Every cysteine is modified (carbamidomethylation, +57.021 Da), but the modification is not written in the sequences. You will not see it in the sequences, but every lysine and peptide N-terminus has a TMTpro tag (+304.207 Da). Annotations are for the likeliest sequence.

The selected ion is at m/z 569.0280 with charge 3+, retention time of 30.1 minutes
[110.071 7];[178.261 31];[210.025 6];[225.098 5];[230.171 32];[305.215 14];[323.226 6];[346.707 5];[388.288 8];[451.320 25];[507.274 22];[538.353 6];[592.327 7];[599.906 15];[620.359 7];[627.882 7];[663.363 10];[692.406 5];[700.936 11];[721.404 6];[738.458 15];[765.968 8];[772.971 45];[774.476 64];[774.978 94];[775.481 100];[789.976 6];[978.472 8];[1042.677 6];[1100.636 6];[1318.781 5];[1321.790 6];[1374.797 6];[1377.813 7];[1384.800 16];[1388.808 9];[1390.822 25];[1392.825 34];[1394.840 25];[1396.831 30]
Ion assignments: whole tag at 305.215; y1+ at 451.320; b2+ at 507.274; y5++ at 599.906; b3+ at 620.359; b6++ at 627.882; b4+ at 721.404
Leading candidate: SDLTTKK
How sure: 0.90
Runners-up: n/a
Precursor error: +1.1 ppm
Cleavages seen: 4 of 6
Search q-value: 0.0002
Organism: Mus musculus
Observed mass: 1704.062 Da

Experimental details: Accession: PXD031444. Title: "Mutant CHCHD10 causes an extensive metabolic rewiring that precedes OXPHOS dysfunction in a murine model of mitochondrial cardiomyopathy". Taxonomy: Mus musculus. The sample: material: heart. enzyme=trypsin. Acquisition details: instrument Orbitrap Fusion Lumos, fragmentation HCD.